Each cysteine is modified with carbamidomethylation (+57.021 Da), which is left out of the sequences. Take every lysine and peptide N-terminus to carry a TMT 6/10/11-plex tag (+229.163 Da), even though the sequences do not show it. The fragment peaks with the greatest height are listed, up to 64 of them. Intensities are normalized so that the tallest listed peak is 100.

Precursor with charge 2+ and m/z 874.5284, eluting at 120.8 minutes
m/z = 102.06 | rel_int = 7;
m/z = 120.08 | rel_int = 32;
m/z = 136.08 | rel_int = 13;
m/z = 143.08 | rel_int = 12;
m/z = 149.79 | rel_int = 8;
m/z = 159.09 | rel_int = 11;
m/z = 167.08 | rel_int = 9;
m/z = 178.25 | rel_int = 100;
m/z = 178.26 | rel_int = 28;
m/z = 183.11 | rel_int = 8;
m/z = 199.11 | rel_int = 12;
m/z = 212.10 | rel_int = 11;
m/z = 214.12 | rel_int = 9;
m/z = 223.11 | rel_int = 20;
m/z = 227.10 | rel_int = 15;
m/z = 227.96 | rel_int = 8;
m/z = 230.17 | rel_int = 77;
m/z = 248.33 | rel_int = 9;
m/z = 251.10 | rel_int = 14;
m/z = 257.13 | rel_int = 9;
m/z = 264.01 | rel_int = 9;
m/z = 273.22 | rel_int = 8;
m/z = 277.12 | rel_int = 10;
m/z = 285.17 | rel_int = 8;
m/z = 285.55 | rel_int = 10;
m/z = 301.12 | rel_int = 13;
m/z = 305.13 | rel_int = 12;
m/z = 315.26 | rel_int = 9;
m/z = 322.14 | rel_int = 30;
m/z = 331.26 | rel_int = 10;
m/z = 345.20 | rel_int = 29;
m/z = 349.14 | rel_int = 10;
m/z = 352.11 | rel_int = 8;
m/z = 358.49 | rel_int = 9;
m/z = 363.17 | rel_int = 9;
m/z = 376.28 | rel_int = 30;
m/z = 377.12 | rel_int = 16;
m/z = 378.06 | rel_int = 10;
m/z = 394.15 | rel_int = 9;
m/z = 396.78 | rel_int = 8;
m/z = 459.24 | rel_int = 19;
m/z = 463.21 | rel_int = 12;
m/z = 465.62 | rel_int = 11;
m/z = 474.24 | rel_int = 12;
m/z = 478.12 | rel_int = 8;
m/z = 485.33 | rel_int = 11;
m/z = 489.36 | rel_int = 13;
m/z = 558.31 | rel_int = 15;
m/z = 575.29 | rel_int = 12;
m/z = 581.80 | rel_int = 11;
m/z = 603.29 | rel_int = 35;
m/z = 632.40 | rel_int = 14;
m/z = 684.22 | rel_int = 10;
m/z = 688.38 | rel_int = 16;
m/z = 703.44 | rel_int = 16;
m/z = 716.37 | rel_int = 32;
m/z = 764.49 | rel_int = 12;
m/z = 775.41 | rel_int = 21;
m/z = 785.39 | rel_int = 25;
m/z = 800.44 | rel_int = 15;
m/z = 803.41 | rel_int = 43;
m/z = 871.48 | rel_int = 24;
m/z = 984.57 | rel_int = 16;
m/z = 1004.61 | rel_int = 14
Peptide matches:
#1 DNVLEAIQFLK: almost certain, 99%
Modifications: only the fixed ones
Precursor mass error: +7.8 ppm
Share of listed intensity explained: 27%
Backbone bonds with an ion: 8 of 10
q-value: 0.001
Protein: DNA 3'-5' helicase (Dhaf_0673, B8FVV2)
Protein positions: 492-502
Species: Desulfitobacterium hafniense
Stretches of unproven order: L4-E5, Q8-F9
Marked peaks:
mz,ion
102.06,immonium E
120.08,immonium F
230.17,cleaved tag
345.20,b1
376.28,y1
459.24,b2
489.36,y2
558.31,b3
764.49,y4
800.44,b5
871.48,b6
984.57,b7

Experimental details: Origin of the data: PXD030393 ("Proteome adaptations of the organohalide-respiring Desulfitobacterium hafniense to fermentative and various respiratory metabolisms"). Taxonomy: Desulfitobacterium hafniense DCB-2. Experimental condition: strain: DCB-2; material: cells; extract: OFF-Gel peptide fraction; fraction: 01. Digestion enzyme: trypsin. MS2 spectra: HCD, acquired on Orbitrap Fusion Lumos.